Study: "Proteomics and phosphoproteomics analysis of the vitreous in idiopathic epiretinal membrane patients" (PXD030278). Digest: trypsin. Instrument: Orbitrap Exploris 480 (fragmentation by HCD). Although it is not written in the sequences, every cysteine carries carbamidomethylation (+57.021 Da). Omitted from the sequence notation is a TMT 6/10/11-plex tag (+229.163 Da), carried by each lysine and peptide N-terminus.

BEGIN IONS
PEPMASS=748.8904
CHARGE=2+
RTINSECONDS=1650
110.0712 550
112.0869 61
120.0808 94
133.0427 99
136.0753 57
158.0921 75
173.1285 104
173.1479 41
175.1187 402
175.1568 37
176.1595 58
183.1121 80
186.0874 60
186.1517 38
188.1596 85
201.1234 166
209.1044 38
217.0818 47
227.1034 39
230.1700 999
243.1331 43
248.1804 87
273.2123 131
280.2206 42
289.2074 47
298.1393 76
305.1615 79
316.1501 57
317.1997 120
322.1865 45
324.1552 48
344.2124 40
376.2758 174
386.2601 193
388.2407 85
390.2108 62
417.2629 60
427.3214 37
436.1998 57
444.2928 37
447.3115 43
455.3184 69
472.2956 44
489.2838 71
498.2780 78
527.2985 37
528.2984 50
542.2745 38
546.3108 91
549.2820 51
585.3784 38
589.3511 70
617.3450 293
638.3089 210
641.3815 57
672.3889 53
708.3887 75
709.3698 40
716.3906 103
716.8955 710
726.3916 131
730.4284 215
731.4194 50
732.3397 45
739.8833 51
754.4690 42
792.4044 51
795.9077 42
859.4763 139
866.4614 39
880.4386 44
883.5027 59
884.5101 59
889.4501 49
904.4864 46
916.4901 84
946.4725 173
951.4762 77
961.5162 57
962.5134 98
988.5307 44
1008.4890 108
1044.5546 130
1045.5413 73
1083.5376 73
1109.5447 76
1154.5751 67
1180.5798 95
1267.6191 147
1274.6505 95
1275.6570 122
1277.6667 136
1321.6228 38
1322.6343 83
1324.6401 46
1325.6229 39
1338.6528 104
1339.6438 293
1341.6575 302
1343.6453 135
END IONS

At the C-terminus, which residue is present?
Arginine (R)

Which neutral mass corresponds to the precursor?
The value is 1495.766 Da, the product of (m/z − 1.00728) and 2.

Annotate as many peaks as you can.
{"y1": 175.12, "y2": 322.19, "y5": 638.31, "y7": 880.44, "y8": 951.48, "y9": 1008.49, "y10": 1109.54, "y11": 1180.58, "b1": 317.20, "b2": 388.24, "b3": 489.28, "b4": 546.31, "b5": 617.35, "b6": 730.43, "b7": 859.48, "b8": 916.49, "b9": 1044.55, "y1-NH3": 158.09, "y2-NH3": 305.16, "y3-NH3": 436.20, "b4-H2O": 528.30, "a1": 289.21, "a5": 589.35, "precursor-H2O++": 739.88, "imm. R-NH3": 112.09, "imm. F": 120.08, "whole tag": 230.17}

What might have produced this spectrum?
SATGALEGQMFR
Probability correct: 99%
Not ruled out: none

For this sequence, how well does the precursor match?
m/z calculated: 748.8901. Resulting error: +0.4 ppm.